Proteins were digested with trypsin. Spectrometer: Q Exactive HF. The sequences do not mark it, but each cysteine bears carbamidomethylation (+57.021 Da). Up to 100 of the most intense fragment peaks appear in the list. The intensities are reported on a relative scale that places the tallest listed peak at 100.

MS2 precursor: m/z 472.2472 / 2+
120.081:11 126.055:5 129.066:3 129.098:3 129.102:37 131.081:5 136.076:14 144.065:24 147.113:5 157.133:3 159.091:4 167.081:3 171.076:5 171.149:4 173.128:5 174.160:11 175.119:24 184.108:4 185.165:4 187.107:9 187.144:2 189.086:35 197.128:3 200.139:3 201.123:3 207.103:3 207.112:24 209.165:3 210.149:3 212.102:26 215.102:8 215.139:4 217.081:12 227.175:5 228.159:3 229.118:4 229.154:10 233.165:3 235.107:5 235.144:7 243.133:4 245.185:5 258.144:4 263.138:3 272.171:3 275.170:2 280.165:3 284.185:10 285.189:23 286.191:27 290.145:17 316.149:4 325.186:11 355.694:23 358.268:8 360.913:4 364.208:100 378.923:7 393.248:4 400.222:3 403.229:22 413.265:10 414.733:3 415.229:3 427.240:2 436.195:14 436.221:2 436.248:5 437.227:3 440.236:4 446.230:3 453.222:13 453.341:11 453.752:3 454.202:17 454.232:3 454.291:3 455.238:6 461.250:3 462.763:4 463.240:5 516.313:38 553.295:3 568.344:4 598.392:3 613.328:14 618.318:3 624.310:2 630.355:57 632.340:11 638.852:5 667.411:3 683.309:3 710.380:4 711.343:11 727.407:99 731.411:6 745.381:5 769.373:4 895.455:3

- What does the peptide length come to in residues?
  Number of residues: 8.

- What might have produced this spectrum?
  DTPNLIDR
Posterior probability: 0.99

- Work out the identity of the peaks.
  175.119 [y1] | 184.108 [int. PN-28] | 189.086 [a2] | 201.123 [int. ID-28] | 212.102 [int. PN] | 217.081 [b2] | 227.175 [int. LI] | 229.118 [int. ID] | 290.145 [y2] | 325.186 [int. PNL] | 355.694 [y6-17(2+)] | 364.208 [y6(2+)] | 403.229 [y3] | 414.733 [y7(2+)] | 463.240 [p-18(2+)] | 516.313 [y4] | 553.295 [int. PNLID] | 613.328 [y5-17] | 630.355 [y5] | 710.380 [y6-17] | 727.407 [y6] | 769.373 [b7]

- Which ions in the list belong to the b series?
  b2 and b7.